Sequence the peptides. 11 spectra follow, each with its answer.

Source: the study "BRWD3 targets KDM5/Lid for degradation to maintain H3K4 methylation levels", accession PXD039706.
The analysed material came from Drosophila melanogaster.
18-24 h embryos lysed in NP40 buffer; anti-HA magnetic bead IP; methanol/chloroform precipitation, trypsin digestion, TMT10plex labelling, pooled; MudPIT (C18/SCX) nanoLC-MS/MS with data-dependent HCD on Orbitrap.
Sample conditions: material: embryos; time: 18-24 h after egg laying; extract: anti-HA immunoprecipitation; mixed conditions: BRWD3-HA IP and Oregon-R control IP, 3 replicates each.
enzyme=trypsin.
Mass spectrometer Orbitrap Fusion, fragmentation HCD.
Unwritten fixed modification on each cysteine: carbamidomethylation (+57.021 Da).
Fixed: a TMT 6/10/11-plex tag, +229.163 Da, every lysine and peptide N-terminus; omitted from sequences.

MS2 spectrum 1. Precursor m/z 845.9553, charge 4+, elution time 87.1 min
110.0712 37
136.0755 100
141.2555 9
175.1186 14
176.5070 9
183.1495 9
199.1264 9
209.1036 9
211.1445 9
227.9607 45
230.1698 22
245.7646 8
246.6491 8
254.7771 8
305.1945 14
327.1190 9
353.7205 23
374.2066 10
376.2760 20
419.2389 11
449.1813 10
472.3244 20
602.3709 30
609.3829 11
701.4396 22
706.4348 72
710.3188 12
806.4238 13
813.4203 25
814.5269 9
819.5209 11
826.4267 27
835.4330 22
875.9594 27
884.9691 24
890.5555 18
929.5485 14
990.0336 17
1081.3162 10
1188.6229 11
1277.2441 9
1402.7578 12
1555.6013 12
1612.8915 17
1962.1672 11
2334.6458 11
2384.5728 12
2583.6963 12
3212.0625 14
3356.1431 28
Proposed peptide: TTGIVLDSGDGVSHTVPIYEGYALPHAILR
Confidence: good, 90%
Could also be: nothing close
Modified residues: only the fixed ones
Monoisotopic mass: 3379.7979 Da
Precursor mass error: -1.7 ppm
Observed mass: 3379.792 Da
What each peak is: y1+ = 175.1186, y4+ = 472.3244, y5+ = 609.3829, y5++ = 305.1945, y6+ = 706.4348, y6++ = 353.7205, y7+ = 819.5209, y8+ = 890.5555, y12+ = 1402.7578, y14+ = 1612.8915, b4+ = 602.3709, b5+ = 701.4396, b6+ = 814.5269, b7+ = 929.5485, b10+ = 1188.6229, b15++ = 835.4330, b16++ = 884.9691, b18++ = 990.0336, b15-H2O++ = 826.4267, b16-H2O++ = 875.9594, internal PI-CO = 183.1495, internal HA = 209.1036, internal PI = 211.1445, internal PIY = 374.2066, internal ALPH = 419.2389, immonium H = 110.0712, immonium Y = 136.0755, cleaved tag = 230.1698

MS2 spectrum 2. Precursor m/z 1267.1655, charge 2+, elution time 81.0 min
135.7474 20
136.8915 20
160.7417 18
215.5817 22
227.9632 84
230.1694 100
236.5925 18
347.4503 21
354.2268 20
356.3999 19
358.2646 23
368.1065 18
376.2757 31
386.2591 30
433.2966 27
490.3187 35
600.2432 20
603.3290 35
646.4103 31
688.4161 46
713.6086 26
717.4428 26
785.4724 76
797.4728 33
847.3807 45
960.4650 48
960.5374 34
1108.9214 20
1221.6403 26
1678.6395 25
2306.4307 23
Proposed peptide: CVEGGDLPNMLLYGPPGTGK
Confidence: good, 90%
Could also be: nothing close
Modified residues: only the fixed ones
Monoisotopic mass: 2532.3122 Da
Precursor mass error: +1.7 ppm
Species: Drosophila melanogaster
Observed mass: 2532.316 Da
What each peak is: y1+ = 376.2757, y2+ = 433.2966, y5+ = 688.4161, y6+ = 785.4724, b6+ = 847.3807, b7+ = 960.4650, y1-H2O+ = 358.2646, cleaved tag = 230.1694

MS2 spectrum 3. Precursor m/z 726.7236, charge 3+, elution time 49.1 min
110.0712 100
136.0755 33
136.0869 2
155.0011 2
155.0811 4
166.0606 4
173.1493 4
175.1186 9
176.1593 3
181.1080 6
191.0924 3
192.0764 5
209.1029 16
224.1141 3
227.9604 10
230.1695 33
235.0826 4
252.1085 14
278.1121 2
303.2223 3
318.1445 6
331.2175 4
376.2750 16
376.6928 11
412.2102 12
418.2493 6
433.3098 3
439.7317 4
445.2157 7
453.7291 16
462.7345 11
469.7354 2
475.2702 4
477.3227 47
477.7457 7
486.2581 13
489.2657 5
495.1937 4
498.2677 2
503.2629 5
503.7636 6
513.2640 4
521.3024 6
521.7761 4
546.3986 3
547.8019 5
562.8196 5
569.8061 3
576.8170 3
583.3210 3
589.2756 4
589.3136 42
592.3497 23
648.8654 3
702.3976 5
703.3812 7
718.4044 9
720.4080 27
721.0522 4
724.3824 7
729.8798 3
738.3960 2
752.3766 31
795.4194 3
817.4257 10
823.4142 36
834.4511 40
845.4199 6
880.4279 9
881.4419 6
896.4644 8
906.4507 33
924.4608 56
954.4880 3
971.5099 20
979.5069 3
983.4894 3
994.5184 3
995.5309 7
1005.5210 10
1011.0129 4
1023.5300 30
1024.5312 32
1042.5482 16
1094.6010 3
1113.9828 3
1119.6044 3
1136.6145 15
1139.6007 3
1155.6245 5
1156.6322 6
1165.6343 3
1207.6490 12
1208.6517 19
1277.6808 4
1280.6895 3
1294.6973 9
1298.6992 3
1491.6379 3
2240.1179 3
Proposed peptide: TSGNYATVIAHNQDTK
Confidence: firm, 99%
Could also be: nothing close
Modified residues: only the fixed ones
Monoisotopic mass: 2177.1482 Da
Precursor mass error: +0.3 ppm
Observed mass: 2177.149 Da
What each peak is: y1+ = 376.2750, y2+ = 477.3227, y3+ = 592.3497, y4+ = 720.4080, y5+ = 834.4511, y6+ = 971.5099, y6++ = 486.2581, y7+ = 1042.5482, y7++ = 521.7761, y8+ = 1155.6245, y12++ = 795.4194, b1+ = 331.2175, b2+ = 418.2493, b3+ = 475.2702, b4+ = 589.3136, b5+ = 752.3766, b6+ = 823.4142, b7+ = 924.4608, b8+ = 1023.5300, b9+ = 1136.6145, b10+ = 1207.6490, b12++ = 729.8798, y4-H2O+ = 702.3976, y4-NH3+ = 703.3812, y5-NH3+ = 817.4257, y6-NH3+ = 954.4880, y6-NH3++ = 477.7457, y7-H2O+ = 1024.5312, y7-NH3++ = 513.2640, y8-NH3++ = 569.8061, b7-H2O+ = 906.4507, b8-H2O+ = 1005.5210, a1+ = 303.2223, a5+ = 724.3824, a7+ = 896.4644, a8+ = 995.5309, precursor-NH3+++ = 721.0522, internal AH-CO = 181.1080, internal AH = 209.1029, internal HN-CO = 224.1141, internal HN = 252.1085, internal NY = 278.1121, internal HNQD = 495.1937, immonium H = 110.0712, immonium Y = 136.0755, cleaved tag = 230.1695, y8+ iso1 = 1156.6322

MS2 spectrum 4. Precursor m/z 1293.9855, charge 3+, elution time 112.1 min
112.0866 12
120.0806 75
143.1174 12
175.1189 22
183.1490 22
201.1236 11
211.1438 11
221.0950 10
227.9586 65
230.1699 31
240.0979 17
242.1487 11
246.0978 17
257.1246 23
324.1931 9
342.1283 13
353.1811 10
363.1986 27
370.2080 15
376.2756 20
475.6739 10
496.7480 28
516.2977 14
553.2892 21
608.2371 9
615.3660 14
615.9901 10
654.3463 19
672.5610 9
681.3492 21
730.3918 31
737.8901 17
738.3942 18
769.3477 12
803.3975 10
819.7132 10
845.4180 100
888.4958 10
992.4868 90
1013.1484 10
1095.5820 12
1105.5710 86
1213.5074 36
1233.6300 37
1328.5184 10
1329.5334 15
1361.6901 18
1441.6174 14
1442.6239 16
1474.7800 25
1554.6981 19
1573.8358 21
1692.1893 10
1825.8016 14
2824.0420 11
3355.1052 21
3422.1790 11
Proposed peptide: AGSAVDDFIQQLVPLLSAGDVIIDGGNSEYQDTSR
Confidence: firm, 99%
Could also be: nothing close
Modified residues: only the fixed ones
Monoisotopic mass: 3878.9377 Da
Precursor mass error: -0.8 ppm
Species: Drosophila melanogaster
Observed mass: 3878.935 Da
What each peak is: y1+ = 175.1189, y3+ = 363.1986, y6+ = 769.3477, y11+ = 1213.5074, y13+ = 1441.6174, y14+ = 1554.6981, b4+ = 516.2977, b5+ = 615.3660, b6+ = 730.3918, b7+ = 845.4180, b8+ = 992.4868, b9+ = 1105.5710, b10+ = 1233.6300, b11+ = 1361.6901, b12+ = 1474.7800, b13+ = 1573.8358, internal PL-CO = 183.1490, internal LS = 201.1236, internal PL = 211.1438, internal IQ = 242.1487, internal QQ = 257.1246, internal IQQ = 370.2080, immonium R-NH3 = 112.0866, immonium F = 120.0806, cleaved tag = 230.1699, y13+ iso1 = 1442.6239

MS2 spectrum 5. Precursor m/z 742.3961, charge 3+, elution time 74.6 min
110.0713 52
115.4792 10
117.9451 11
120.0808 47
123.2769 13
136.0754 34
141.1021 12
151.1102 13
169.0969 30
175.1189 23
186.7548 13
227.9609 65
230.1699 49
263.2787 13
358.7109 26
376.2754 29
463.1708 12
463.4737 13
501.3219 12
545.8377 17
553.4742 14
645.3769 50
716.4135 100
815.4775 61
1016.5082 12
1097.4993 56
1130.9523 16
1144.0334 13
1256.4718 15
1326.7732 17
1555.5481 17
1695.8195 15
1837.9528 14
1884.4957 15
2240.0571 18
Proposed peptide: TVTNAVITVPAYFNDSQR
Confidence: good, 90%
Could also be: nothing close
Modified residues: only the fixed ones
Monoisotopic mass: 2224.1691 Da
Precursor mass error: -1.2 ppm
Species: Drosophila melanogaster
Observed mass: 2224.166 Da
What each peak is: y1+ = 175.1189, y9+ = 1097.4993, b4+ = 645.3769, b5+ = 716.4135, b6+ = 815.4775, internal PA-CO = 141.1021, internal PA = 169.0969, immonium F = 120.0808, immonium Y = 136.0754, cleaved tag = 230.1699

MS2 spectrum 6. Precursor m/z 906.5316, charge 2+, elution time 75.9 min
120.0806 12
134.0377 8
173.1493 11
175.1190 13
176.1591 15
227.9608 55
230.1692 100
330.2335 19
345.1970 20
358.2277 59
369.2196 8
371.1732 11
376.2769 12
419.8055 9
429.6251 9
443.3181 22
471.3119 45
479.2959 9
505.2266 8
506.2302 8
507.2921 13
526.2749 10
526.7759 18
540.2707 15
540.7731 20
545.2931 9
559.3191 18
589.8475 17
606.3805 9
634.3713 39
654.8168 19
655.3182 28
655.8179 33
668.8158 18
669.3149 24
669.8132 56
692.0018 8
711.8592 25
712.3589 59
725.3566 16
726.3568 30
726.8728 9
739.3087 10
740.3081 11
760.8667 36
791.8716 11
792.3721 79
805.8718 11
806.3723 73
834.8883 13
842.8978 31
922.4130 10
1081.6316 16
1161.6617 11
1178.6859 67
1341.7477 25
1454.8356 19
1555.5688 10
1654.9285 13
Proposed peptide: QIYPPVNVLPSLSR
Confidence: good, 90%
Could also be: nothing close
Modified residues: only the fixed ones
Monoisotopic mass: 1811.0508 Da
Precursor mass error: -1.2 ppm
Species: Drosophila melanogaster
Observed mass: 1811.049 Da
What each peak is: y1+ = 175.1190, y5+ = 559.3191, y10+ = 1081.6316, y11+ = 1178.6859, y11++ = 589.8475, y12+ = 1341.7477, y13+ = 1454.8356, b1+ = 358.2277, b2+ = 471.3119, b3+ = 634.3713, y11-NH3+ = 1161.6617, a1+ = 330.2335, a2+ = 443.3181, a3+ = 606.3805, internal PPVNV = 507.2921, cleaved tag = 230.1692

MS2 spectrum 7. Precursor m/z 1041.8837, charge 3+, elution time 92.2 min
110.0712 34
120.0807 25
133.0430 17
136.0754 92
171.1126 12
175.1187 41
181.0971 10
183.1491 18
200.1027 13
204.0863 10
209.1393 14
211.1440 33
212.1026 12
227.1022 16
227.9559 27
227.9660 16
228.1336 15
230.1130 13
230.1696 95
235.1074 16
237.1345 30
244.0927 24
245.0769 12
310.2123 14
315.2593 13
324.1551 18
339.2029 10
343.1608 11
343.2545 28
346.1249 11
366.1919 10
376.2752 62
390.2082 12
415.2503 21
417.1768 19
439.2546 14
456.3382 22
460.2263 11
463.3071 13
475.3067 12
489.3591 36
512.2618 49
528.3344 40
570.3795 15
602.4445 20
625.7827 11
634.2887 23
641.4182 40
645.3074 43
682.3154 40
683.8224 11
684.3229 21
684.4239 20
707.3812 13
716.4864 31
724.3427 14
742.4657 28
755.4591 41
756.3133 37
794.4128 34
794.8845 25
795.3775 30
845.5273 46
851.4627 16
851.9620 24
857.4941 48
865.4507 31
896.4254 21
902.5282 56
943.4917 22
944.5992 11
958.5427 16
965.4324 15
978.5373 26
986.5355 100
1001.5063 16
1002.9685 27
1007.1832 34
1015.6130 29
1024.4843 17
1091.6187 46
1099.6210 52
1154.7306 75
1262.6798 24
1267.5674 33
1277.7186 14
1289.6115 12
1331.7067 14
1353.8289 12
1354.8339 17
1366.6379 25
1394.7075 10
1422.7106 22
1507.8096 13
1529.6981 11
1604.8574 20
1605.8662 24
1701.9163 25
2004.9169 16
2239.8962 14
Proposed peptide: NAILTDEIYCPPETSVLLASYAVQAR
Confidence: firm, 99%
Could also be: nothing close
Modified residues: only the fixed ones
Monoisotopic mass: 3122.6161 Da
Precursor mass error: +4.2 ppm
Observed mass: 3122.629 Da
What each peak is: y1+ = 175.1187, y6+ = 707.3812, y7+ = 794.4128, y8+ = 865.4507, y9+ = 978.5373, y10+ = 1091.6187, y12+ = 1277.7186, y14+ = 1507.8096, y15+ = 1604.8574, y16+ = 1701.9163, y16++ = 851.4627, b2+ = 415.2503, b3+ = 528.3344, b4+ = 641.4182, b5+ = 742.4657, b6+ = 857.4941, b7+ = 986.5355, b8+ = 1099.6210, b9+ = 1262.6798, b10+ = 1422.7106, a7+ = 958.5427, internal PPE = 324.1551, internal TDE = 346.1249, immonium C(cam) = 133.0430, immonium Y = 136.0754, cleaved tag = 230.1696, y16++ iso1 = 851.9620, y15+ iso1 = 1605.8662

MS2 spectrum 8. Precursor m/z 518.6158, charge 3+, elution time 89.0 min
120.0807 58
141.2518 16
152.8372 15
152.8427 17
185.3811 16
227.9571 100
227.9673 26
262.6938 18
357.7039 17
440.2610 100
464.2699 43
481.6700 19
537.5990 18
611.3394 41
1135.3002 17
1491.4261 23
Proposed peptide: FSFLQFDPAPR
Confidence: good, 90%
Could also be: nothing close
Modified residues: only the fixed ones
Monoisotopic mass: 1552.8241 Da
Precursor mass error: +0.9 ppm
Species: Drosophila melanogaster
Observed mass: 1552.826 Da
What each peak is: y4+ = 440.2610, b2+ = 464.2699, b3+ = 611.3394, immonium F = 120.0807

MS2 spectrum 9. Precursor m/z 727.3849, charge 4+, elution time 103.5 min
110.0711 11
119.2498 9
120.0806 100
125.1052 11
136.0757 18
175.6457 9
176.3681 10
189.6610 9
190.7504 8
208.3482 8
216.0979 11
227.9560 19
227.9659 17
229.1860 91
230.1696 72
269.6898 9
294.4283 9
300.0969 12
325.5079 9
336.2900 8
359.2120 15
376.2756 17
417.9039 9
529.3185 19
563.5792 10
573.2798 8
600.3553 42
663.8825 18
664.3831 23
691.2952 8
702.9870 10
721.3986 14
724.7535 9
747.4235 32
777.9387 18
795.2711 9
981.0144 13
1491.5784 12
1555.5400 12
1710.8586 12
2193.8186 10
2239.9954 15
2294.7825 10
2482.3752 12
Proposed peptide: EVAAFAQFGSDLDAATQQLLNRGVR
Confidence: good, 90%
Could also be: nothing close
Modified residues: only the fixed ones
Monoisotopic mass: 2905.5249 Da
Precursor mass error: -5.0 ppm
Species: Drosophila melanogaster
Observed mass: 2905.510 Da
What each peak is: y12++ = 663.8825, y13++ = 721.3986, y14++ = 777.9387, y18++ = 981.0144, b1+ = 359.2120, b3+ = 529.3185, b4+ = 600.3553, b5+ = 747.4235, immonium F = 120.0806, cleaved tag = 230.1696, y12++ iso1 = 664.3831

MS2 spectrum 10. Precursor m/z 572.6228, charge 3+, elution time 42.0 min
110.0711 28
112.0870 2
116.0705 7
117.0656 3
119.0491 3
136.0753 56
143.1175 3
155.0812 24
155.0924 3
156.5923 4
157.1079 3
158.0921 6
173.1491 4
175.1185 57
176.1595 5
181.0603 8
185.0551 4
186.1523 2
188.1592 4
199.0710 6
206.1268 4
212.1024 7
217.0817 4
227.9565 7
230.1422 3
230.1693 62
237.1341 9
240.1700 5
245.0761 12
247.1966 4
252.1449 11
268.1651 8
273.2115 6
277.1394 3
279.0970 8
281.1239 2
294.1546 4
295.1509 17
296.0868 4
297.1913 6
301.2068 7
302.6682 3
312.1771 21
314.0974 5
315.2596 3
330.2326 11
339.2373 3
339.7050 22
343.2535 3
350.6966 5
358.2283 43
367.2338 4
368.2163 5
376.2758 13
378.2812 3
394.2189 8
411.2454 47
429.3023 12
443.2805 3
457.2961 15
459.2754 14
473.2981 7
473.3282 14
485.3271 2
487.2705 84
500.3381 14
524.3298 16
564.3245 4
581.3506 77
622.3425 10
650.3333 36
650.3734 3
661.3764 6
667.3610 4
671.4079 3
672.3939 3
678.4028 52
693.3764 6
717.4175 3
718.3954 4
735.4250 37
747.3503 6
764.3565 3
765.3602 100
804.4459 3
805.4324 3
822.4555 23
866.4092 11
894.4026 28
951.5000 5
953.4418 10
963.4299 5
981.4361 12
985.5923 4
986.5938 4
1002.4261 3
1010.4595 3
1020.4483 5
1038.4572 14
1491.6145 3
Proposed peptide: QEYDESGPGIVHR
Confidence: firm, 99%
Could also be: nothing close
Modified residues: only the fixed ones
Monoisotopic mass: 1714.8478 Da
Precursor mass error: -0.7 ppm
Observed mass: 1714.847 Da
What each peak is: y1+ = 175.1185, y2+ = 312.1771, y2++ = 156.5923, y3+ = 411.2454, y3++ = 206.1268, y4+ = 524.3298, y5+ = 581.3506, y6+ = 678.4028, y6++ = 339.7050, y7+ = 735.4250, y7++ = 368.2163, y8+ = 822.4555, y9+ = 951.5000, b1+ = 358.2283, b2+ = 487.2705, b3+ = 650.3333, b4+ = 765.3602, b5+ = 894.4026, b6+ = 981.4361, b7+ = 1038.4572, y1-H2O+ = 157.1079, y1-NH3+ = 158.0921, y2-NH3+ = 295.1509, y3-NH3+ = 394.2189, y5-NH3+ = 564.3245, y6-NH3+ = 661.3764, y7-NH3+ = 718.3954, y8-H2O+ = 804.4459, y8-NH3+ = 805.4324, b4-H2O+ = 747.3503, b6-H2O+ = 963.4299, b7-H2O+ = 1020.4483, a1+ = 330.2326, a2+ = 459.2754, a3+ = 622.3425, a5+ = 866.4092, a6+ = 953.4418, a7+ = 1010.4595, internal GP = 155.0812, internal ES-H2O = 199.0710, internal GPG = 212.1024, internal ES = 217.0817, internal VH = 237.1341, internal DE = 245.0761, internal PGI = 268.1651, internal YD = 279.0970, internal PGIV = 367.2338, immonium H = 110.0711, immonium R-NH3 = 112.0870, immonium Y = 136.0753, cleaved tag = 230.1693

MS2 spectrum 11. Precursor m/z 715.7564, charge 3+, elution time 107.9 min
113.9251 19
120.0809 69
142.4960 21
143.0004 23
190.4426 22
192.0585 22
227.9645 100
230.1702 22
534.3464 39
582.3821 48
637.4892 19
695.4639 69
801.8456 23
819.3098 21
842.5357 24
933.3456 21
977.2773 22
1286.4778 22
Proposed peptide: APAIIFIDELDAIGTK
Confidence: good, 90%
Could also be: nothing close
Modified residues: only the fixed ones
Monoisotopic mass: 2144.2499 Da
Precursor mass error: -1.2 ppm
Species: Drosophila melanogaster
Observed mass: 2144.247 Da
What each peak is: y3+ = 534.3464, b4+ = 582.3821, b5+ = 695.4639, b6+ = 842.5357, immonium F = 120.0809, cleaved tag = 230.1702